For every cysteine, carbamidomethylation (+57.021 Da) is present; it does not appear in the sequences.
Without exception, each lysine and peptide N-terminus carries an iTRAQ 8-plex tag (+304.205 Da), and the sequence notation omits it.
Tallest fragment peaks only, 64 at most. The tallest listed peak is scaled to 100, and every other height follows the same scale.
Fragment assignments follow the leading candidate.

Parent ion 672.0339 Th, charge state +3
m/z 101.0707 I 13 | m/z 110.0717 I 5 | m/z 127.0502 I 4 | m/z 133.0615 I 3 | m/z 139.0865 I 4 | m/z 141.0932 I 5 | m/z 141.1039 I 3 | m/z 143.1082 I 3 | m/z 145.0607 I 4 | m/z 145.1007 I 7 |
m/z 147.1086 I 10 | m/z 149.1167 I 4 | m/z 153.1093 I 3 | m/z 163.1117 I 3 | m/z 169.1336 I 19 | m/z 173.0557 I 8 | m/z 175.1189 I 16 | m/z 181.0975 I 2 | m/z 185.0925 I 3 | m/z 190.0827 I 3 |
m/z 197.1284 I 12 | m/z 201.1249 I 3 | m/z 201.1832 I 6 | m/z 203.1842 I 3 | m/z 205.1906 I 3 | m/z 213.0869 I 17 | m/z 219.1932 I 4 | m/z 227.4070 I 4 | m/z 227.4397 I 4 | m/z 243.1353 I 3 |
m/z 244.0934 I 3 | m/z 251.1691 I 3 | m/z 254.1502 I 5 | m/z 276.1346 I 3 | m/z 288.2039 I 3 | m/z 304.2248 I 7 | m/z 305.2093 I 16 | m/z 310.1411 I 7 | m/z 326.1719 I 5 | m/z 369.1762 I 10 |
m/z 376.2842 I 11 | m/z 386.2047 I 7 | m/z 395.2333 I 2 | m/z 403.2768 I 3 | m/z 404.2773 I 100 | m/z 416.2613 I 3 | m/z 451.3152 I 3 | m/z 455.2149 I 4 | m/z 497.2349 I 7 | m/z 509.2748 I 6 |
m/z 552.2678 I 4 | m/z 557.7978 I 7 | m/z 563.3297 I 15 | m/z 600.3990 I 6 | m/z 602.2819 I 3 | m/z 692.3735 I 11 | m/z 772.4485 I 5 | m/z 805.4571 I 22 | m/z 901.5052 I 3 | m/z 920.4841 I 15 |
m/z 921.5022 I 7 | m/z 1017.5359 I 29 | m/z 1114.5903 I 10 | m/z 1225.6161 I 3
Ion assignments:
404.2773  b1
1017.5359  y8
805.4571  y6
169.1336  int. PV-CO
213.0869  int. PD
175.1189  y1
563.3297  y4
920.4841  y7
101.0707  imm(Q)
197.1284  int. PV
692.3735  y5
376.2842  a1
1114.5903  y9
369.1762  int. PVGD
173.0557  int. GD
497.2349  int. PVGDQ
310.1411  int. PPD
557.7978  y9^2+
600.3990  b3
509.2748  y8^2+
772.4485  b5
326.1719  int. PDI
254.1502  int. PVG
552.2678  int. PPDIE
455.2149  int. PDIE
145.0607  int. GD-CO
276.1346  int. FQ
416.2613  y3
288.2039  y2
602.2819  int. PDIEF
185.0925  int. PD-CO
244.0934  int. DQ
1225.6161  y10-NH3
243.1353  int. IE
Peptide call: VPVGDQPPDIEFQIR, probability 0.99
Chemical formula: C84[13C]7H144N23[15N]O27 | Neutral mass: 2013.080 Da

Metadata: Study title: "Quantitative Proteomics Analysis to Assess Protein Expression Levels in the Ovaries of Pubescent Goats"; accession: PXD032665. In terms of species, the sample is from Capra hircus. Digestion: trypsin. Instrument | Q Exactive HF.